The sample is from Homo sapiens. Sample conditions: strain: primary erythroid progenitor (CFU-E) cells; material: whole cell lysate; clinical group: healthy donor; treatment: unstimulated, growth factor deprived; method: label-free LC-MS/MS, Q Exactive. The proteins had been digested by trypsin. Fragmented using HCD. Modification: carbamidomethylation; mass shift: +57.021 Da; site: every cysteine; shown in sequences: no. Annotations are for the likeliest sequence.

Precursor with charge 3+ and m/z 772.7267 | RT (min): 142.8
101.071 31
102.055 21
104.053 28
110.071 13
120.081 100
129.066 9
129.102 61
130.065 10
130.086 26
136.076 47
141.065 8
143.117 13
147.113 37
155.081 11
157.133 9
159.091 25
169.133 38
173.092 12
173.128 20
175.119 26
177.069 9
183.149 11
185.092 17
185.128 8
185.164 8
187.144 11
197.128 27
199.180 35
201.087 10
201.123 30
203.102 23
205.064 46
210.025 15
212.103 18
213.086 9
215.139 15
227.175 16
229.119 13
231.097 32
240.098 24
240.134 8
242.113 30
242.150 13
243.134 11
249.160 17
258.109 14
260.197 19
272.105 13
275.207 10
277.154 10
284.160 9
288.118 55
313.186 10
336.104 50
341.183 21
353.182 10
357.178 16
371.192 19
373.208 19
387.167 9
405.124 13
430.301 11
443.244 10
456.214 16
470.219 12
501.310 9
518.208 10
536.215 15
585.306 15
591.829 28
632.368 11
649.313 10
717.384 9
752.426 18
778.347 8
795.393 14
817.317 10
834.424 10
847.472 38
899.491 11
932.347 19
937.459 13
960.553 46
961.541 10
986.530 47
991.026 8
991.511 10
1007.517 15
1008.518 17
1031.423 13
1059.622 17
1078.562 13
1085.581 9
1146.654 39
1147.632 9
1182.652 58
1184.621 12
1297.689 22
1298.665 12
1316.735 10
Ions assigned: 101.071 = imm(Q), 102.055 = imm(E), 104.053 = imm(M), 120.081 = imm(F), 129.102 = y1-H2O, 130.086 = y1-NH3, 136.076 = imm(Y), 141.065 = b2-CH4SO, 147.113 = y1, 177.069 = a2, 205.064 = b2, 272.105 = b3-CH4SO, 275.207 = y2, 284.160 = internal PVS, 336.104 = b3, 353.182 = internal IEQ-H2O, 357.178 = internal QLD, 371.192 = internal IEQ, 405.124 = b4-H2O, 518.208 = b5-H2O, 536.215 = b5, 585.306 = b6-CH4SO, 591.829 = y10^2, 649.313 = b6, 752.426 = y6, 778.347 = b7, 834.424 = y14^2, 899.491 = y7, 986.530 = y8, 991.026 = y17^2, 1085.581 = y9, 1182.652 = y10, 1297.689 = y11
Proposed sequence: M[+15.9949]GMSIIEQLDPVSFSNYLKK
Chance of being right: 90%
Runners-up: MGM[+15.9949]SIIEQLDPVSFSNYLKK, probability 5%
Mods: oxidation on M1
Molecular formula: C103H166N24O32S2
Calculated mass: 2315.1541 Da
Intensity explained: 42%
Cleavages seen: 13 of 19
Protein: Protein MEMO1 (MEMO1, Q9Y316)
Residues whose order the peaks leave open: M1-G2, S4-I5, Q8-L9, S15-L18